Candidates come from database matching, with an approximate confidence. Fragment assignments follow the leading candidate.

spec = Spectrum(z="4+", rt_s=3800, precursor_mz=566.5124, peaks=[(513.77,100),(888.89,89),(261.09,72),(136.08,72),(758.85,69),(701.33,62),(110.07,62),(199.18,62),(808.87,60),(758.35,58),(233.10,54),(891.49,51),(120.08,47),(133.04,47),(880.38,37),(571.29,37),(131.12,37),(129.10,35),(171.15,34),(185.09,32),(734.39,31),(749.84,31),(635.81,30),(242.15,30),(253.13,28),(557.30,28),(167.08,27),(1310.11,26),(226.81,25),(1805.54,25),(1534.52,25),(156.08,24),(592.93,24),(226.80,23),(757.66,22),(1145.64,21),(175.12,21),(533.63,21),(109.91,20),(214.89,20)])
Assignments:
ion	m/z
y(1)	175.12
y(8)++	513.77
y(9)++	571.29
y(10)++	635.81
y(11)++	701.33
y(12)++	758.35
y(13)++	808.87
y(14)++	888.89
y(14)+++	592.93
b(2)	261.09
y(12)-NH3++	749.84
y(14)-NH3++	880.38
a(2)	233.10
Imm-H	110.07
Imm-C(cam)	133.04
y(12)++ isotope	758.85
Proposed peptide: EMLIC[Carbamidomethyl]TNMEDLRDQTHTR
Posterior probability: 0.99
Modifications: carbamidomethylation on C5 | Formula: C90H151N29O33S3 | Precursor mass error: +0.6 ppm | Explained intensity: 53% | Cleavages seen: 9 of 17 | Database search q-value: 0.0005 | Observed mass: 2262.020 Da

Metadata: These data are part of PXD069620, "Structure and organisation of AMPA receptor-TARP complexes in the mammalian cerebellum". Taxon: Sus scrofa domesticus. Sample conditions: material: cerebellar synaptosome AMPA receptor complexes; treatment: GluA4 nanobody (Nb74) pull-down. The enzyme used for digestion was trypsin. Mass spectrometer Q Exactive Plus, fragmentation HCD.